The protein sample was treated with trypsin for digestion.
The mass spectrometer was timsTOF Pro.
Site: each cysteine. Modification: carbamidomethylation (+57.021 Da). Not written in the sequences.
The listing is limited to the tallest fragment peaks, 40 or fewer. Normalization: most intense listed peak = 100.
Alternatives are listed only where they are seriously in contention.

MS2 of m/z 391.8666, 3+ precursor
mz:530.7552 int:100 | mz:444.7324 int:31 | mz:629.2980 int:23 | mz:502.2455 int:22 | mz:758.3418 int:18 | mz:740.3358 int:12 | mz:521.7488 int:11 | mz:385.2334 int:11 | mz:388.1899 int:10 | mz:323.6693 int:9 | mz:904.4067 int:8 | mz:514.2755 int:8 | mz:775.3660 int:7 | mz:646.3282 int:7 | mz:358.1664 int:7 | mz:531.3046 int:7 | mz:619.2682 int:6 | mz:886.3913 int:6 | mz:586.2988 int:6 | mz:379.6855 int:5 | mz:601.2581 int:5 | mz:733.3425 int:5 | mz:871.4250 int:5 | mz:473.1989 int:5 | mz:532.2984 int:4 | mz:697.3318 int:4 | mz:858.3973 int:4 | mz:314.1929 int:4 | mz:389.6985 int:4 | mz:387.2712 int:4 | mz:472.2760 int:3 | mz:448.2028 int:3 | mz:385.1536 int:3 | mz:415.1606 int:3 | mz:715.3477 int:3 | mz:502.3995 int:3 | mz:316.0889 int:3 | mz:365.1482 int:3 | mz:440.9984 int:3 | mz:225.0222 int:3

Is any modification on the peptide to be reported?
No, none to report.

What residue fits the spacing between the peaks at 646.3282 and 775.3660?
Difference 129.0378, in line with glutamate (E) (residue mass 129.0426).

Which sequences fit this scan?
LGDLEDEARR (confident, 99%)

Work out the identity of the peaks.
531.3046: y4+; 646.3282: y5+; 323.6693: y5++; 775.3660: y6+; 388.1899: y6++; 444.7324: y7++; 502.2455: y8++; 530.7552: y9++; 314.1929: y2-NH3+; 385.2334: y3-NH3+; 514.2755: y4-NH3+; 629.2980: y5-NH3+; 758.3418: y6-NH3+; 871.4250: y7-NH3+; 521.7488: y9-H2O++